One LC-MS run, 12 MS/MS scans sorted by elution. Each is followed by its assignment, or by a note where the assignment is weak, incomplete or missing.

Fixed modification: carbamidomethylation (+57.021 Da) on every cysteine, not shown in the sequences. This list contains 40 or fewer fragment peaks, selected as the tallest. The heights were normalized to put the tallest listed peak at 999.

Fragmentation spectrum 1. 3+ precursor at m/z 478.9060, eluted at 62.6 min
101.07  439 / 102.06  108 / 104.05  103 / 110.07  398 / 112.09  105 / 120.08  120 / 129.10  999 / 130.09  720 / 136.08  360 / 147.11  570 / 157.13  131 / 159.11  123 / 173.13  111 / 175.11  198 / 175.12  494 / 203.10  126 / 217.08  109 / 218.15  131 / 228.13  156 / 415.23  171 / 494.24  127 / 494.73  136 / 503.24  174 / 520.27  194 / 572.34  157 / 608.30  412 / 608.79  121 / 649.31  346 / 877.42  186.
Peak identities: 101.07 imm(Q), 102.06 imm(E), 112.09 imm(R-NH3), 175.11 a2, 175.12 y1, 203.10 b2, 494.24 y8-H2O²⁺, 494.73 y8-NH3²⁺, 503.24 y8²⁺, 520.27 y4, 608.30 y10-NH3²⁺, 649.31 y5, 877.42 y7
Putative IDs: {"TTQVQDIEGCKR": "high, 99%"}

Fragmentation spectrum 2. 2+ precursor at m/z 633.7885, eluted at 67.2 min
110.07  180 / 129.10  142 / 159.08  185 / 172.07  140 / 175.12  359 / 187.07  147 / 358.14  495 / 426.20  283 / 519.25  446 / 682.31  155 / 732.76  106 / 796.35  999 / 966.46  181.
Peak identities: 159.08 a2, 172.07 internal NG, 175.12 y1, 187.07 b2, 358.14 b4, 519.25 y5, 682.31 y6, 796.35 y7, 966.46 y9
Putative IDs: {"DANGINYASADR": "high, 99%"}

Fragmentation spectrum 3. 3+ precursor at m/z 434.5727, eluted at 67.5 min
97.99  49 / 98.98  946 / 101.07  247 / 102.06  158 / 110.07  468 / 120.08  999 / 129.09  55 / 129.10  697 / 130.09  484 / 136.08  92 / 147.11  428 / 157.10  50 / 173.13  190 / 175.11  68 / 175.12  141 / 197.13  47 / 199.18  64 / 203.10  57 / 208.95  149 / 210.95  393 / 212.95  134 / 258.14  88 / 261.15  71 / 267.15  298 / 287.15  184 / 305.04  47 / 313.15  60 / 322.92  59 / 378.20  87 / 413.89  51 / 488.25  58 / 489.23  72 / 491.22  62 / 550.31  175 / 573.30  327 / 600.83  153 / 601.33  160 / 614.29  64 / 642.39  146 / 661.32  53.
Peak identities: 101.07 imm(Q), 102.06 imm(E), 129.10 y1-H2O, 130.09 y1-NH3, 147.11 y1, 175.11 a2, 203.10 b2, 258.14 y2-H2O, 313.15 internal PSQ, 488.25 b4, 550.31 y9²⁺, 600.83 y10²⁺, 601.33 b5
Putative IDs: {"TTERLPSQLEK": "high, 99%"}

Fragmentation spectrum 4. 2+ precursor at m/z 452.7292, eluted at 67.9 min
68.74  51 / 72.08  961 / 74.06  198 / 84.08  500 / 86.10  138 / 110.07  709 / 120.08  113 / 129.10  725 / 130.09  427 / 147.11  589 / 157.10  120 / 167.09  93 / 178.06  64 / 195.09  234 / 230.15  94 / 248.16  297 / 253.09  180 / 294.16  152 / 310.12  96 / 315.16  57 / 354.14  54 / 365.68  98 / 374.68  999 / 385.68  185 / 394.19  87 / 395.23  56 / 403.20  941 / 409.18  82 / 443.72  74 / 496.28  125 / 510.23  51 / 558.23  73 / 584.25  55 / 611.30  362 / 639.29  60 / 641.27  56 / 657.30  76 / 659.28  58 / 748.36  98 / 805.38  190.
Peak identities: 74.06 imm(T), 84.08 imm(K-NH3), 110.07 imm(H), 120.08 imm(F), 129.10 y1-H2O, 130.09 y1-NH3, 147.11 y1, 230.15 y2-H2O, 248.16 y2, 253.09 b2, 354.14 a3, 395.23 y3, 443.72 parent-H2O²⁺, 510.23 b4, 639.29 b5-H2O, 657.30 b5
Putative IDs: {"DHEKFTK": "fairly high, 95%"}

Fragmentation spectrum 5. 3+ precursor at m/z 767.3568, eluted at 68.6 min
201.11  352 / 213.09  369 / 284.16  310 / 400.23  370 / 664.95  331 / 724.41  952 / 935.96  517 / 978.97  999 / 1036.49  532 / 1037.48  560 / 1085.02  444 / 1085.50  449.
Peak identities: 201.11 a2, 213.09 internal PD, 400.23 y3, 724.41 y6, 978.97 y17²⁺, 1036.49 y18²⁺, 1085.02 y19²⁺
Putative IDs: {"MPDSTDEQSRDTVNPVQPQR": "fairly high, 90%"}

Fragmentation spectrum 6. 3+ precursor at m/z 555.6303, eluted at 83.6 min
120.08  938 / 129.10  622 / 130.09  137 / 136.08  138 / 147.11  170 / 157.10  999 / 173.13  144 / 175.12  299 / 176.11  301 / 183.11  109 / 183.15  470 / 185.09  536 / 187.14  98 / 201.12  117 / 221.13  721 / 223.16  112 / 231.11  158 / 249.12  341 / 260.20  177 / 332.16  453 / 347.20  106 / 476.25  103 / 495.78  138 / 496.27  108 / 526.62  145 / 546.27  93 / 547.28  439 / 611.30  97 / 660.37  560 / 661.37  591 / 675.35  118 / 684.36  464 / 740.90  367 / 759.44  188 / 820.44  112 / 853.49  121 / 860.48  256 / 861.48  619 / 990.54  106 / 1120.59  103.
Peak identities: 120.08 imm(F), 129.10 y1-H2O, 130.09 y1-NH3, 147.11 y1, 157.10 a2, 185.09 b2, 260.20 y2, 495.78 y8²⁺, 526.62 y13³⁺, 675.35 y11-H2O²⁺, 684.36 y11²⁺, 740.90 y12²⁺, 853.49 y7, 990.54 y8
Putative IDs: {"SPLTFEHTQNLHIK": "fairly high, 90%"}

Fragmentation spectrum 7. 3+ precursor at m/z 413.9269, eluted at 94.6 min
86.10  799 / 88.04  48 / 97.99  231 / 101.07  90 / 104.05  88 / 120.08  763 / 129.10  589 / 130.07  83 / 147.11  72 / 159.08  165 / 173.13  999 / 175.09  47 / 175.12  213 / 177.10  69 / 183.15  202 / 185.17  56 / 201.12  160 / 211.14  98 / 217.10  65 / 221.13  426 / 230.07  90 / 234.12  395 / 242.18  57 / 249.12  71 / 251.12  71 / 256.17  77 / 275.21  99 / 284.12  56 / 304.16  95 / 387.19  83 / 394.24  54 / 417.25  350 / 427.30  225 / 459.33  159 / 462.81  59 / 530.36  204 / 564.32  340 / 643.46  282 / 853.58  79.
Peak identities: 86.10 imm(L/I), 88.04 imm(D), 129.10 y1-H2O, 147.11 y1, 173.13 a2, 201.12 b2, 256.17 internal LAA, 275.21 y2, 284.12 internal DAP, 387.19 b4, 427.30 y8²⁺, 459.33 y4, 462.81 y9²⁺, 530.36 y5, 853.58 y8
Putative IDs: {"TVDAPILAAIKK": "high, 99%"}

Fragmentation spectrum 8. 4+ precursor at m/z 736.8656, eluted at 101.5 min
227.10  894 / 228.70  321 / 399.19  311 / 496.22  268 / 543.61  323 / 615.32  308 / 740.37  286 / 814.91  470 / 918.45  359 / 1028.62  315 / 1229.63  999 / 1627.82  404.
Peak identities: 399.19 internal APTE, 615.32 y10²⁺, 918.45 y7, 1229.63 y10, 1627.82 y14
Putative IDs: {"ALAPEMNPVDAHAPTEAPTLEDEIKER": "low, 60%"}

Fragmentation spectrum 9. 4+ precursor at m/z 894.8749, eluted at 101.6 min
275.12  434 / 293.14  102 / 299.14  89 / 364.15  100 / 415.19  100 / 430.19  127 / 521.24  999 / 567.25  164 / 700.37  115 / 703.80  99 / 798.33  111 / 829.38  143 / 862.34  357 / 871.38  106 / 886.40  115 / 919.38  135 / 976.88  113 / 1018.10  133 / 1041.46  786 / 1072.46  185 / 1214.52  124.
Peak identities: 275.12 y2-H2O, 293.14 y2, 364.15 b3, 415.19 y6²⁺, 430.19 y3, 521.24 y8²⁺, 567.25 y4, 703.80 y11²⁺, 829.38 y6, 862.34 y14²⁺, 1041.46 y8
Putative IDs: {"EAYYDDLTSHETSLDLDSDSYDPDYVHHHH": "fairly high, 90%"}

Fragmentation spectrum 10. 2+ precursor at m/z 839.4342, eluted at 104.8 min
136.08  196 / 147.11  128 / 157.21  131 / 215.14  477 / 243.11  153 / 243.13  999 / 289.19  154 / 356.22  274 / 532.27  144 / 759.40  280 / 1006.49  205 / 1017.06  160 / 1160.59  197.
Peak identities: 136.08 imm(Y), 147.11 y1, 215.14 a2, 243.13 b2, 289.19 y3, 356.22 b3, 532.27 y6, 759.40 y8
Putative IDs: {"ELIYTAEVLNGADAAK": "fairly high, 90%"}

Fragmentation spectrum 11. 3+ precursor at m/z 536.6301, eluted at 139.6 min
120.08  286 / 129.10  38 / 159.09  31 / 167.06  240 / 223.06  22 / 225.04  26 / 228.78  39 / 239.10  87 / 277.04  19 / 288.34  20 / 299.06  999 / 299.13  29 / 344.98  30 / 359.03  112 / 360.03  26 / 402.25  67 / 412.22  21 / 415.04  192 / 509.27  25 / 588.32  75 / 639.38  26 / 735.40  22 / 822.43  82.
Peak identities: 120.08 imm(F), 159.09 imm(W), 299.13 internal PSN, 402.25 y3, 412.22 internal PSNL, 509.27 b5-NH3, 588.32 y4, 639.38 b6, 735.40 y5, 822.43 y6
Putative IDs: {"KVPSNLFSFWLNR": "fairly high, 90%"}

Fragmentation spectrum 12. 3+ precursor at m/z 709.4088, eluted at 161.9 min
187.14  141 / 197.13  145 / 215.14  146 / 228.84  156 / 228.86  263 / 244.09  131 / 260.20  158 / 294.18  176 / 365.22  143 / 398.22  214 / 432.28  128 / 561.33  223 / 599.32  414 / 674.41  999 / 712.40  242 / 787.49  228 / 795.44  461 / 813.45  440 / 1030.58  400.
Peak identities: 187.14 internal LT-CO, 197.13 internal PV, 215.14 internal LT, 244.09 internal DQ, 260.20 y2, 294.18 internal PPV, 365.22 b4, 432.28 y4, 561.33 y5, 599.32 internal PPVAAY, 674.41 y6, 787.49 y7, 1030.58 y9
Putative IDs: {"GLPPVAAYLTIDQIIETALK": "fairly high, 90%"}

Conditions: Sample organism: Caenorhabditis elegans. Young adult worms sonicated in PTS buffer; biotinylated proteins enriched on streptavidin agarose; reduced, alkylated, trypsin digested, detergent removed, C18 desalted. Recorded for this sample: material: whole animals, neuronal proteins labelled by TurboID; genotype: pan-neuronal pkc-1(A160E) gain of function; pan-neuronal TurboID; time: young adult; extract: streptavidin-enriched proteins, total peptides. Enzyme: trypsin. How were the spectra acquired? On Q Exactive HF, using HCD.